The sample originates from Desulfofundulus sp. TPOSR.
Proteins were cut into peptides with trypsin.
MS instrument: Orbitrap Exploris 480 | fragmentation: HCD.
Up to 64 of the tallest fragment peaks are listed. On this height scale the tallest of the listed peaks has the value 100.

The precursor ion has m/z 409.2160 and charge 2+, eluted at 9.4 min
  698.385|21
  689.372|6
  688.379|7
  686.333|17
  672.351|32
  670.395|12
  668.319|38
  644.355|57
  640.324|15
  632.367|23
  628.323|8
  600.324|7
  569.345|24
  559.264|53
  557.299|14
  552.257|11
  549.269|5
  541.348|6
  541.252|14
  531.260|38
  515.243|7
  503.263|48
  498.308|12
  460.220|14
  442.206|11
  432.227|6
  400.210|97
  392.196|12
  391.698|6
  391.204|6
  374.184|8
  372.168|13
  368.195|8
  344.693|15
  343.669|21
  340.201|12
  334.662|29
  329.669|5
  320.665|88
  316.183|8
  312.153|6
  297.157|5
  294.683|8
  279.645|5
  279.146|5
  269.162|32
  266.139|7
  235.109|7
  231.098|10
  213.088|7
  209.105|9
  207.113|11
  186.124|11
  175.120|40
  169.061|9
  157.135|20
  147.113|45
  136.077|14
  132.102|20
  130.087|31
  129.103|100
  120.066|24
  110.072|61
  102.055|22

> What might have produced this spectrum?
EGKYAHI (99%)

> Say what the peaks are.
132.102 y1+ | 269.162 y2+ | 340.201 y3+ | 503.263 y4+ | 316.183 y5++ | 688.379 y6+ | 344.693 y6++ | 549.269 b5+ | 686.333 b6+ | 343.669 b6++ | 169.061 b2-H2O+ | 297.157 b3-H2O+ | 460.220 b4-H2O+ | 531.260 b5-H2O+ | 668.319 b6-H2O+ | 334.662 b6-H2O++ | 102.055 a1+ | 400.210 parent-H2O++ | 372.168 internal YAH | 110.072 immonium H | 136.077 immonium Y

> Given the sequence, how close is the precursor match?
Computed m/z 409.2138, giving +5.4 ppm error.

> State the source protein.
Large ribosomal subunit protein uL2 (rplB, A0A6N7IMT9, Desulfofundulus thermobenzoicus), residues 168 to 174; it is shared, with other genes numbering 1.